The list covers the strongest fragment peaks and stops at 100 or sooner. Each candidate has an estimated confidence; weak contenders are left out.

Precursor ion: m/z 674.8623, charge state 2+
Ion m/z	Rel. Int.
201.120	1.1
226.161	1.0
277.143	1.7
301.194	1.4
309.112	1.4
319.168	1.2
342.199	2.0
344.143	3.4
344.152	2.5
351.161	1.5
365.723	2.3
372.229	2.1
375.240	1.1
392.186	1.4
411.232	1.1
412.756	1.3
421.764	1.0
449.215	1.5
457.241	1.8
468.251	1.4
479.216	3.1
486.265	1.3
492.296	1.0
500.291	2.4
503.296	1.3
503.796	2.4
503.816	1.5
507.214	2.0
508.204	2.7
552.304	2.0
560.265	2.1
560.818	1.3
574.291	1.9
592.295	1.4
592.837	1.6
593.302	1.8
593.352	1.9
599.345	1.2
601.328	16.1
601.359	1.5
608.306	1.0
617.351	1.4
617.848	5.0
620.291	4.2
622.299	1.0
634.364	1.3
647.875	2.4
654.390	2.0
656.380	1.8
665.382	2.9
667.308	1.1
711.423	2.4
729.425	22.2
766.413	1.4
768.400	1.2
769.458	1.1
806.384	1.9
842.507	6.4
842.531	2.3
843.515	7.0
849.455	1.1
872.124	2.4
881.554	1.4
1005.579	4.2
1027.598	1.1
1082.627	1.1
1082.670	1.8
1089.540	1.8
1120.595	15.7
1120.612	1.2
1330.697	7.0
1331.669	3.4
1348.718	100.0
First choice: N(deam)LDYLKTQAGPK (very high, 99%)
Modified residues: deamidation on N1
Elemental formula: C60H97N15O20
Precursor error: +4.9 ppm
Intensity explained: 67%
Bond coverage: 9 of 11
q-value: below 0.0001
Order taken from the database: G10-K12
Annotation:
a2: 201.120
y3: 301.194
b3: 344.143
y4: 372.229
int(LDY): 392.186
y8-18^2: 412.756
y8^2: 421.764
a4: 479.216
y5: 500.291
y9^2: 503.296
b4: 507.214
y10-17^2: 552.304
y10^2: 560.818
b11-17^2: 593.302
y6: 601.328
y11^2: 617.351
b5: 620.291
y7-18: 711.423
y7: 729.425
y8: 842.507
b7: 849.455
y9: 1005.579
y10: 1120.595
precursor: 1348.718

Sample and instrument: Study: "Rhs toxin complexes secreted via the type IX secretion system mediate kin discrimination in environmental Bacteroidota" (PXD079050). Sample from Chryseobacterium nematophagum. Enzyme used for proteolysis: trypsin. The instrument used was timsTOF HT.